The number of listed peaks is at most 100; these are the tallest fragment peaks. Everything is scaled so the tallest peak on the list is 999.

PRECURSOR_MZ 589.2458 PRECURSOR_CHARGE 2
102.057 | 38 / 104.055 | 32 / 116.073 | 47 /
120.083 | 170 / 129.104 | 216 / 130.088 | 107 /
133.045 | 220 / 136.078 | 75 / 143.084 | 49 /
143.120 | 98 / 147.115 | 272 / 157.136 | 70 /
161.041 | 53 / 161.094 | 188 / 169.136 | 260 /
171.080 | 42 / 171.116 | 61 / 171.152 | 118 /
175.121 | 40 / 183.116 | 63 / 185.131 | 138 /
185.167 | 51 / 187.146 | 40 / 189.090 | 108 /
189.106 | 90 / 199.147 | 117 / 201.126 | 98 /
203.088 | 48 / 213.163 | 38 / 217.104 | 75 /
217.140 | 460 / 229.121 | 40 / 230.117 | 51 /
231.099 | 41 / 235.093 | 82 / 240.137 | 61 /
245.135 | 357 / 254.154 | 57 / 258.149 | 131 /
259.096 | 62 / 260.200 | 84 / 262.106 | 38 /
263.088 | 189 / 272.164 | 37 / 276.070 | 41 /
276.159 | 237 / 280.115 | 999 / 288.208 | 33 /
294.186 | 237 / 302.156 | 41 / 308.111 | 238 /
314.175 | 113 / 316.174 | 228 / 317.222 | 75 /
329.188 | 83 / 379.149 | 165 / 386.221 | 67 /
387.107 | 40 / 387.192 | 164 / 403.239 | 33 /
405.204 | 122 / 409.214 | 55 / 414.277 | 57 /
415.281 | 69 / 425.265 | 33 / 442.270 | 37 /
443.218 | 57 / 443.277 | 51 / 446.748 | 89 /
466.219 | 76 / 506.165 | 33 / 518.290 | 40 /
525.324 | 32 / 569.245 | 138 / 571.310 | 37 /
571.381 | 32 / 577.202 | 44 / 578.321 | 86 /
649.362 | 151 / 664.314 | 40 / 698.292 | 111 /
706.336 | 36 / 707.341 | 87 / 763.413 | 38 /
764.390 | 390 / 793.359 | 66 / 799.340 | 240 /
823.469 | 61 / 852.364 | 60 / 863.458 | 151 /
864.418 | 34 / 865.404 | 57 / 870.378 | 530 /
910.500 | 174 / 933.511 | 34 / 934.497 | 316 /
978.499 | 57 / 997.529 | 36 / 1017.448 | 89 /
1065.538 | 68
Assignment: C[Carbamidomethyl]FATEC[Carbamidomethyl]DFK
Match probability: 0.99
Modified residues: carbamidomethylation on C1 and carbamidomethylation on C6
Chemical formula: C50H72N12O17S2
Theoretical neutral mass: 1176.4580 Da
Mass error: +16.2 ppm
Explained intensity: 34%
Precursor neutral mass: 1176.477 Da
Residues whose order the peaks leave open: none
Assignments: 147.115 (y1) | 294.186 (y2) | 409.214 (y3) | 569.245 (y4) | 698.292 (y5) | 799.340 (y6) | 870.378 (y7) | 1017.448 (y8) | 308.111 (b2) | 379.149 (b3) | 129.104 (y1-H2O) | 130.088 (y1-NH3) | 852.364 (y7-H2O) | 133.045 (a1) | 280.115 (a2) | 506.165 (internal TEC[Carbamidomethyl]D) | 102.057 (imm(E)) | 120.083 (imm(F))

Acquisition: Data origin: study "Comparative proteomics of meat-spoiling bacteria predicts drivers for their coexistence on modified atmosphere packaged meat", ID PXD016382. Conditions of this sample: material: bacterial cells; medium: meat simulation medium; time: exponential growth phase. Protein cleavage by trypsin. Instrument and fragmentation method: Q Exactive HF-X, HCD.